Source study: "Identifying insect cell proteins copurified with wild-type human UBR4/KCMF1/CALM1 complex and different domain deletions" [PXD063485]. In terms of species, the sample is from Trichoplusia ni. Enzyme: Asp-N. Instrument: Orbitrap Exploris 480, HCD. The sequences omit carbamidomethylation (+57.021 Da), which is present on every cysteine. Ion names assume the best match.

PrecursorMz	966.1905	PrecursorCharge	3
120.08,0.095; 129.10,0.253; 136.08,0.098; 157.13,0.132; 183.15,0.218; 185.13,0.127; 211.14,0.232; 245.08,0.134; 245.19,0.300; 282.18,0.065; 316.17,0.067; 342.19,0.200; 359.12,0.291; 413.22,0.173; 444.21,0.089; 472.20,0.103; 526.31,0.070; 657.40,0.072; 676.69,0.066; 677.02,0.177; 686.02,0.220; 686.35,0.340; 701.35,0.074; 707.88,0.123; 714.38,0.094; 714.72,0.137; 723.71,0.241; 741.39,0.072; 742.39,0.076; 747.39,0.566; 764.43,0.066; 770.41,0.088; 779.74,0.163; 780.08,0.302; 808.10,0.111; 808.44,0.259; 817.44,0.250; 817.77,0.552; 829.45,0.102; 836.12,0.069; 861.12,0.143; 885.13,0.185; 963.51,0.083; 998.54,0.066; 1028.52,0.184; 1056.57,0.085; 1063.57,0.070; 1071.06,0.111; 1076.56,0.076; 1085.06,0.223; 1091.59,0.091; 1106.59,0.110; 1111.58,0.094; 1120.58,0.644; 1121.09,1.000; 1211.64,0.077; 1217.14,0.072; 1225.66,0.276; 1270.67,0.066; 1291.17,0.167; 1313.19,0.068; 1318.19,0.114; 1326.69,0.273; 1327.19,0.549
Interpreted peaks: {"245.19": "y_2", "657.40": "y_6", "245.08": "b_2", "359.12": "b_3", "472.20": "b_4", "701.35": "b_6", "829.45": "b_7", "1056.57": "b_9", "707.88": "b_12++", "764.43": "b_13++", "1028.52": "b_17++", "1085.06": "b_18++", "1120.58": "b_19++", "1225.66": "b_21++", "1291.17": "b_22++", "1326.69": "b_23++", "1076.56": "b_18-NH3++", "1111.58": "b_19-H2O++", "1217.14": "b_21-NH3++", "1318.19": "b_23-NH3++", "444.21": "a_4", "282.18": "LAP internal", "316.17": "LMA internal", "342.19": "PLM internal", "413.22": "APLM internal", "526.31": "PLMAL internal", "120.08": "imm. F", "1121.09": "b_19++ 13C", "1327.19": "b_23++ 13C"}
Top candidate: DENIKTKNITEKIEFDHLAPLMALL - 99%
PTMs: none; Mass error: +2.8 ppm; Intensity explained: 49%; Protein: Eukaryotic translation initiation factor 3 subunit K (LOC113497375, A0A7E5VWI8); Protein positions: 190-214; Taxon: Trichoplusia ni; Observed mass: 2895.550 Da; Residues whose order the peaks leave open: D1-E2, K5-T6, N8-I9, T10-K12, E14-H17, P20-L21